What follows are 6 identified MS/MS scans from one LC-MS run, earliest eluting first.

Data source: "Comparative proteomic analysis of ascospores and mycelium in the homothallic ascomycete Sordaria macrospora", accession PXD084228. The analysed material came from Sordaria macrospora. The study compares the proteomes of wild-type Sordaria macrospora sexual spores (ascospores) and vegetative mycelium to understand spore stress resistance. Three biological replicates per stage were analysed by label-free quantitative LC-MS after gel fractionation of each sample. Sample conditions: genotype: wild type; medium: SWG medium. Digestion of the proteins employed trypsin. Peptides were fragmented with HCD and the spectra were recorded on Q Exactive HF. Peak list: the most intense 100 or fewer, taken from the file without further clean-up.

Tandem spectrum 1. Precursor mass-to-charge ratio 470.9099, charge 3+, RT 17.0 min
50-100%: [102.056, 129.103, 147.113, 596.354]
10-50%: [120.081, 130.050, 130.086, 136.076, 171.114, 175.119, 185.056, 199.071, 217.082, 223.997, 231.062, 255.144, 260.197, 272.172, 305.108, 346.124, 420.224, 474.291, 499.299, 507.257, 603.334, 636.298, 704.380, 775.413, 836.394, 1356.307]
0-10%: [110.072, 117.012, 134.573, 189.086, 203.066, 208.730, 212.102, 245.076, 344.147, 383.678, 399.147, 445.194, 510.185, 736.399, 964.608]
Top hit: KYQSEATEDVIK
Match confidence: very high, 99%
Modified residues: none; Calculated monoisotopic mass: 1409.7038 Da; Error: +2.9 ppm; Matched intensity: 51%; Source protein: Phosphoenolpyruvate carboxykinase (ATP) (SMACR_00695, A0A8S8ZZC0); Species: Sordaria macrospora; Neutral mass: 1409.708 Da; Order not fixed by the main ion series: K1-Q3, D9-V10
Annotated peaks:
102.056,immonium E
129.103,y_1-H2O
130.086,y_1-NH3
136.076,immonium Y
147.113,y_1
260.197,y_2
344.147,internal EDV
346.124,internal TED
420.224,b_3
445.194,internal TEDV
474.291,y_4
507.257,b_4
603.334,y_5
636.298,b_5
704.380,y_6
775.413,y_7

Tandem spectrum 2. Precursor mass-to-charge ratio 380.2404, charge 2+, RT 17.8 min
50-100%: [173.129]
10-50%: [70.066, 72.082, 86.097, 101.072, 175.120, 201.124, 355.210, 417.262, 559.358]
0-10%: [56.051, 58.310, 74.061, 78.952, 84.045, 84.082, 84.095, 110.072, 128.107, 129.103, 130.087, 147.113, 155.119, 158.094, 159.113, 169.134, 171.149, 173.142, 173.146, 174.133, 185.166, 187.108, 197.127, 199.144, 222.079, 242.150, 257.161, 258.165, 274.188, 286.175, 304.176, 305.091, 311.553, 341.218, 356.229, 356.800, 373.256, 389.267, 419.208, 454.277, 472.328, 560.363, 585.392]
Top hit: TVSVVVR
Match confidence: very high, 99%
Modified residues: none; Calculated monoisotopic mass: 758.4650 Da; Error: +1.6 ppm; Matched intensity: 62%; Source protein: T-complex protein 1 subunit delta (SMACR_00605, A0A8S8ZHD3); Species: Sordaria macrospora; Neutral mass: 758.466 Da; Order not fixed by the main ion series: T1-V2
Annotated peaks:
72.082,immonium V
74.061,a_1
158.094,y_1-NH3
159.113,internal VS-CO
171.149,internal VV-CO
173.129,a_2
174.133,a_2 13C
175.120,y_1
187.108,internal VS
199.144,internal VV
201.124,b_2
257.161,y_2-NH3
258.165,y_2-NH3 13C
274.188,y_2
286.175,internal VSV
356.229,y_3-NH3
373.256,y_3
472.328,y_4
559.358,y_5
560.363,y_5 13C

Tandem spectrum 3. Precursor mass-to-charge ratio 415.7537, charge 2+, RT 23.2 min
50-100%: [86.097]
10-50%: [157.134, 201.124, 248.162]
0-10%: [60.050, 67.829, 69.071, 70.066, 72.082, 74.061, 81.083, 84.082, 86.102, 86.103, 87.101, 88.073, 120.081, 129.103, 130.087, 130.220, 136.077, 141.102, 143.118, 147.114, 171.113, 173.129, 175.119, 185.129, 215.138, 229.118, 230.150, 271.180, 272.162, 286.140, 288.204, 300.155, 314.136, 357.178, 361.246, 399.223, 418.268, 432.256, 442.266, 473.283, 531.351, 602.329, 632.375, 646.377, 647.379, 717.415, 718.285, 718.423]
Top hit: LADIGITK
Match confidence: very high, 99%
Modified residues: none; Calculated monoisotopic mass: 829.4909 Da; Error: +2.3 ppm; Matched intensity: 80%; Source protein: Peroxisomal-coenzyme A synthetase (SMACR_05543, A0A8S9A068); Species: Sordaria macrospora; Neutral mass: 829.493 Da; Order not fixed by the main ion series: none
Annotated peaks:
74.061,immonium T
84.082,immonium K-NH3
86.097,immonium L/I
87.101,immonium L/I 13C
129.103,y_1-H2O
130.087,y_1-NH3
143.118,internal IG-CO
147.114,y_1
157.134,a_2
171.113,internal IG
185.129,b_2
201.124,y_4-NH3++
215.138,internal IT
229.118,internal DI
230.150,y_2-H2O
248.162,y_2
272.162,a_3
286.140,internal DIG
300.155,b_3
357.178,internal ADIG
361.246,y_3
399.223,internal DIGI
418.268,y_4
531.351,y_5
646.377,y_6
647.379,y_6 13C
717.415,y_7
718.423,y_7 13C

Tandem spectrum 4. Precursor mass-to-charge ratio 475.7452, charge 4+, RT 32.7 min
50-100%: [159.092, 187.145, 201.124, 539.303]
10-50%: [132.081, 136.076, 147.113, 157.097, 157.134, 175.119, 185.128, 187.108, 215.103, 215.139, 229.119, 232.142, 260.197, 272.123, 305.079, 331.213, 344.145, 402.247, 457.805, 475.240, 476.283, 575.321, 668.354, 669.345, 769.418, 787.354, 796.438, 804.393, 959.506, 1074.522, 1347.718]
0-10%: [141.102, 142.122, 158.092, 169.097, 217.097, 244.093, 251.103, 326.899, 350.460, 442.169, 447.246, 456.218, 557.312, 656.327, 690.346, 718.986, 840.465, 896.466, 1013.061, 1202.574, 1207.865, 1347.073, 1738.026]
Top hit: VGVDLDVQDYKEHAVGR
Match confidence: very high, 99%
Modified residues: none; Calculated monoisotopic mass: 1898.9486 Da; Error: +1.6 ppm; Matched intensity: 36%; Source protein: 2-isopropylmalate synthase (SMACR_05453, A0A8S8ZLV2); Species: Sordaria macrospora; Neutral mass: 1898.952 Da; Order not fixed by the main ion series: V1-G2, V3-V7
Annotated peaks:
136.076,immonium Y
157.097,b_2
158.092,y_1-NH3
175.119,y_1
232.142,y_2
272.123,internal GVD
331.213,y_3
344.145,internal DLD
402.247,y_4
539.303,y_5
668.354,y_6
796.438,y_7
959.506,y_8
1074.522,y_9
1202.574,y_10

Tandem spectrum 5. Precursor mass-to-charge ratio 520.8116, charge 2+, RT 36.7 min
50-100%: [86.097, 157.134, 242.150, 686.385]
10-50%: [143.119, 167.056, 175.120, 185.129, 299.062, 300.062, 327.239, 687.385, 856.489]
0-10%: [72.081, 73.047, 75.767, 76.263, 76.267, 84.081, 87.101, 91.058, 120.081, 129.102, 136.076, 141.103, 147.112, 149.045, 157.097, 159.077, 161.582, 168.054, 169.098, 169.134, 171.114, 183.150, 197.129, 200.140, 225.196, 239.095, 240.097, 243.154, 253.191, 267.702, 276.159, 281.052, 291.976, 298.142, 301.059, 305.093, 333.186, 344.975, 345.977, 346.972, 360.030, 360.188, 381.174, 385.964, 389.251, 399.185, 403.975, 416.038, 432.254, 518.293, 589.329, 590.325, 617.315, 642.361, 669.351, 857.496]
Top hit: ALGLPAETLR
Match confidence: very high, 99%
Modified residues: none; Calculated monoisotopic mass: 1039.6026 Da; Error: +5.8 ppm; Matched intensity: 65%; Source protein: Ubiquitin-like 1-activating enzyme E1A (spd1, A0A8S8ZGK6); Species: Sordaria macrospora; Neutral mass: 1039.609 Da; Order not fixed by the main ion series: A1-L2, T8-L9
Annotated peaks:
86.097,immonium L/I
87.101,immonium L/I 13C
141.103,internal PA-CO
143.119,internal LG-CO
157.134,a_2
169.098,internal PA
171.114,internal LG
175.120,y_1
185.129,b_2
242.150,b_3
243.154,b_3 13C
298.142,internal PAE
389.251,y_3
399.185,internal PAET
518.293,y_4
589.329,y_5
669.351,y_6-NH3
686.385,y_6
687.385,y_6 13C
856.489,y_8
857.496,y_8 13C

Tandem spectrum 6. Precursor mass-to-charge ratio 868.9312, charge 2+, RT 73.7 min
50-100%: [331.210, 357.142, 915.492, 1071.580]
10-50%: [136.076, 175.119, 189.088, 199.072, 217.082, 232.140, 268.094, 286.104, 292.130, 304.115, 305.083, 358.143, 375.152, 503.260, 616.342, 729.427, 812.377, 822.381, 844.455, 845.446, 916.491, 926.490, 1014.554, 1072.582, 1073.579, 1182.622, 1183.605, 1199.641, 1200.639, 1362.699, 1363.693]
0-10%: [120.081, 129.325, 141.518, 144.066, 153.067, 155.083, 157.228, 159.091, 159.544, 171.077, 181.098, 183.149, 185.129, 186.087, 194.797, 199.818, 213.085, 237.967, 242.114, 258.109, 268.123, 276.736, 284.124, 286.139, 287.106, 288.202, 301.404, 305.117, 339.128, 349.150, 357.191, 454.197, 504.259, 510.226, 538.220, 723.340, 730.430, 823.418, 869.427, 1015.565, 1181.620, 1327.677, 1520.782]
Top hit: DTSAYQGVADLLGDVGR
Match confidence: very high, 99%
Modified residues: none; Calculated monoisotopic mass: 1735.8377 Da; Error: +5.8 ppm; Matched intensity: 79%; Source protein: Leukotriene A(4) hydrolase (SMACR_06601, A0A8S9A0U2); Species: Sordaria macrospora; Neutral mass: 1735.848 Da; Order not fixed by the main ion series: D1-T2, G13-D14
Annotated peaks:
136.076,immonium Y
175.119,y_1
186.087,internal QG
189.088,a_2
199.072,b_2-H2O
217.082,b_2
232.140,y_2
286.104,b_3-H2O
286.139,internal VAD
287.106,b_3-H2O 13C
292.130,internal YQ
304.115,b_3
305.117,b_3 13C
331.210,y_3
349.150,internal YQG
357.142,b_4-H2O
358.143,b_4-H2O 13C
375.152,b_4
503.260,y_5
504.259,y_5 13C
538.220,b_5
616.342,y_6
729.427,y_7
730.430,y_7 13C
844.455,y_8
915.492,y_9
916.491,y_9 13C
1014.554,y_10
1015.565,y_10 13C
1071.580,y_11
1072.582,y_11 13C
1073.579,y_11 13C2
1181.620,y_12-H2O
1182.622,y_12-NH3
1199.641,y_12
1200.639,y_12 13C
1362.699,y_13
1363.693,y_13 13C
1520.782,y_15